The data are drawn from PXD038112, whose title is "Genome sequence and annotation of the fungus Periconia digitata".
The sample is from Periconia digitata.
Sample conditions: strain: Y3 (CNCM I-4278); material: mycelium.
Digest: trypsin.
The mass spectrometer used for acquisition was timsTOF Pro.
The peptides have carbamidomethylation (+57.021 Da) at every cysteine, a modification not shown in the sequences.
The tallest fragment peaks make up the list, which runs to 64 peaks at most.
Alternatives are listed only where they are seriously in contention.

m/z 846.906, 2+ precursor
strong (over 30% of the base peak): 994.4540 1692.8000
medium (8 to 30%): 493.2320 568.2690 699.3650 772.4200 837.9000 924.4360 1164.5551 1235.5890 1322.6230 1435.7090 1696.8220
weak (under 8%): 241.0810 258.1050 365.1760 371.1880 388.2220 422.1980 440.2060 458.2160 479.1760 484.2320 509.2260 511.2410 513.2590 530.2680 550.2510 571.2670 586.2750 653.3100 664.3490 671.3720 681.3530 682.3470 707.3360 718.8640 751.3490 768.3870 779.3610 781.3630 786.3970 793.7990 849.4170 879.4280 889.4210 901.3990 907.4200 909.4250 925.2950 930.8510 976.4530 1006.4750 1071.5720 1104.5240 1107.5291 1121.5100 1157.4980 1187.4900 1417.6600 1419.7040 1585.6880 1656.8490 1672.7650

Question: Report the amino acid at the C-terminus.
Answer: Arginine (R)

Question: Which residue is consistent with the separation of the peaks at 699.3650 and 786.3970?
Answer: A residue mass of 87.0320, that of serine (S), matches the observed gap of 87.0320.

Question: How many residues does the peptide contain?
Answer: 15 amino acid residues.

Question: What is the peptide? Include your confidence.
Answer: EQLSAGISQDEFVNR
How sure: secure
Next best: none in contention

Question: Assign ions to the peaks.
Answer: y3 at 388.22; y5 at 664.35; y6 at 779.36; y7 at 907.42; y8 at 994.45; y9 at 1107.53; y10 at 1164.56; y11 at 1235.59; y12 at 1322.62; y13 at 1435.71; b2 at 258.11; b3 at 371.19; b4 at 458.22; b6 at 586.28; b7 at 699.37; b8 at 786.40; y7-H2O at 889.42; y8-H2O at 976.45; y12-NH3²⁺ at 653.31; b2-NH3 at 241.08; b4-H2O at 440.21; b5-H2O at 511.24; b6-H2O at 568.27; b7-H2O at 681.35; b7-NH3 at 682.35; b8-H2O at 768.39; prec-H2O²⁺ at 837.90; prec at 1692.80

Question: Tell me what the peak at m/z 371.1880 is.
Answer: That peak, m/z 371.1880, is b3: the first 3 residues (EQL), charge 1+.

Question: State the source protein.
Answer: UBX domain-containing protein 2 (PDIGIT_LOCUS9980, A0A9W4XLZ5), residues 90 to 104.